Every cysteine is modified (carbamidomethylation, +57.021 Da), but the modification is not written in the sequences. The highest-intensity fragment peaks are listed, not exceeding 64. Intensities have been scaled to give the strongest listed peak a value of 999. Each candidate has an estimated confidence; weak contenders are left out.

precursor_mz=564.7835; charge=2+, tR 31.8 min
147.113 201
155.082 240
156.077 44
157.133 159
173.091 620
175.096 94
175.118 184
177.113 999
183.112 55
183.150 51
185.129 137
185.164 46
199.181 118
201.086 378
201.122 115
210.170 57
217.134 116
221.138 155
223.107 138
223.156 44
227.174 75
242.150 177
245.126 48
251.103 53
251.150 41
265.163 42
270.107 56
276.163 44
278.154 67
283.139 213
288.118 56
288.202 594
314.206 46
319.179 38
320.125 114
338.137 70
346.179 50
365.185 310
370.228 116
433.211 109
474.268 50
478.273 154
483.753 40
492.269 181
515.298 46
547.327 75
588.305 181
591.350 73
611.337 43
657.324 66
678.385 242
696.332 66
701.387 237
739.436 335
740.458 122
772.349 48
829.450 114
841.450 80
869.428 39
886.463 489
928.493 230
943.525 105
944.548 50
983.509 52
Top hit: AESYSLISMK [99%]
Modified residues: none; Formula: C49H81N11O17S; Theoretical neutral mass: 1127.5533 Da; Mass error: -0.7 ppm; Explained intensity: 29%; Bonds covered: 8 of 9; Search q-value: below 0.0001; Neutral mass: 1127.552 Da
Annotated peaks: y1 = 147.11, a2 = 173.09, b2 = 201.09, b3-H2O = 270.11, y2 = 278.15, b3 = 288.12, internal SLI = 314.21, internal SYS-H2O = 320.13, internal SYS = 338.14, y3 = 365.19, y4 = 478.27, y5 = 591.35, y6 = 678.39, y7 = 841.45, y8 = 928.49

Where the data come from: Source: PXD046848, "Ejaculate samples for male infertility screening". The sample was obtained from Homo sapiens. Recorded for this sample: material: whole ejaculate; clinical group: healthy normozoospermic fertile. Digestion: trypsin. Instrument = Q Exactive HF.